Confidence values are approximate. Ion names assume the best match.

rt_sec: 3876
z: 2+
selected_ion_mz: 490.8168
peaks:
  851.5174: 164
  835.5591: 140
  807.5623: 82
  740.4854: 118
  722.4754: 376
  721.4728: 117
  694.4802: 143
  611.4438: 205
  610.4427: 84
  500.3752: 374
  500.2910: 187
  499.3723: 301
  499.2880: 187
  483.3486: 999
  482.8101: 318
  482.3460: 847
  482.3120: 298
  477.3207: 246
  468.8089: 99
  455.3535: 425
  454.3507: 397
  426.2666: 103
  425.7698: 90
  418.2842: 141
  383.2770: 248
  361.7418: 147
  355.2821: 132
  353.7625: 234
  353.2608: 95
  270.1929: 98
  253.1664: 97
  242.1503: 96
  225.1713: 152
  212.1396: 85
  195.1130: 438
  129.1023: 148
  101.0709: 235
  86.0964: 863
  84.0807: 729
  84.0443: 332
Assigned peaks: 499.2880 (y5), 270.1929 (b2 +RL), 383.2770 (b3 +I), 482.3460 (b4 +V), 253.1664 (b2-NH3), 355.2821 (a3), 454.3507 (a4), 482.3120 (precursor-NH3²⁺), 86.0964 (Imm-L/I), 482.8101 (precursor-NH3²⁺+i)
Shortlist:
* RLIVLPNGV | good
Modified residues: none
Calculated mass: 979.6179 Da
Backbone bonds with an ion: 3 of 8
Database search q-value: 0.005

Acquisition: The material is from Homo sapiens. Experimental condition: run type: fraction series; strain: SK-N-MC expressing HLA-A*02:01; material: cells; health: Ewing sarcoma; treatment: interferon gamma; dose: 100 IU/mL; time: 24 h; extract: HLA class I peptides (bb7.2 immunoprecipitation); fraction: 5. Protease digestion: not performed. Run on Orbitrap Fusion, fragmented with HCD.